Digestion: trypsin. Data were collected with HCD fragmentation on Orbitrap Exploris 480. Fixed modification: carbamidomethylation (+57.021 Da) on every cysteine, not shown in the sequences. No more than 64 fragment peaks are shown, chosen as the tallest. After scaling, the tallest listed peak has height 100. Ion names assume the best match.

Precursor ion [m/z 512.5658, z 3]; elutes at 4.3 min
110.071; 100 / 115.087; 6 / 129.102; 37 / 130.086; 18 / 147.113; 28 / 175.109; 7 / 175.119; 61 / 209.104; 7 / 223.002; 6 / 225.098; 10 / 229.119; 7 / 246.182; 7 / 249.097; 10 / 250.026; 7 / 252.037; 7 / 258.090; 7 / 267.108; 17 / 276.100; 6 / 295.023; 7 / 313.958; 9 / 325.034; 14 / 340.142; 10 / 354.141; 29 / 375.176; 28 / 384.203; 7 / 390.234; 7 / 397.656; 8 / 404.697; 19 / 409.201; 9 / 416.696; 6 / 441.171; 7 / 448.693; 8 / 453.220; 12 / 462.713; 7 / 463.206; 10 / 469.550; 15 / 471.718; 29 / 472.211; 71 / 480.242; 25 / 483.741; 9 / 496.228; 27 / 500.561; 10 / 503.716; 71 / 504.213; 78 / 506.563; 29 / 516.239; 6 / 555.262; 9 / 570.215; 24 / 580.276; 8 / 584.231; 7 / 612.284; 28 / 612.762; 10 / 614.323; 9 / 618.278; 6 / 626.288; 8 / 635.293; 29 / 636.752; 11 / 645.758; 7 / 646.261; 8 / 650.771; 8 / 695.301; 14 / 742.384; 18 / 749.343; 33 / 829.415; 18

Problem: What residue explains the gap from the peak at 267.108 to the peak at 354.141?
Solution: Peak-to-peak difference 87.033; matches serine (S), residue mass 87.032.

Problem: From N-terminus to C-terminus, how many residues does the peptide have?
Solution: Length: 15 residues.

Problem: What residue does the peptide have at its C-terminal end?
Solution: That is lysine (K).

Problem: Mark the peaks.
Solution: 147.113 -> y1; 246.182 -> y2; 390.234 -> y4; 614.323 -> y6; 742.384 -> y8; 829.415 -> y9; 483.741 -> y10 2+; 635.293 -> y13 2+; 469.550 -> y14 3+; 267.108 -> b2; 354.141 -> b3; 570.215 -> b5; 397.656 -> b7 2+; 645.758 -> b13 2+; 129.102 -> y1-H2O; 130.086 -> y1-NH3; 626.288 -> y13-H2O 2+; 249.097 -> b2-H2O; 636.752 -> b13-H2O 2+; 506.563 -> precursor-H2O 3+; 441.171 -> internal-HSTD; 110.071 -> H immonium; 646.261 -> b13 2+ 13C

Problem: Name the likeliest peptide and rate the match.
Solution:
#1 [+42.0106]-SHSTDHSGASHGSVK (confidence 0.99)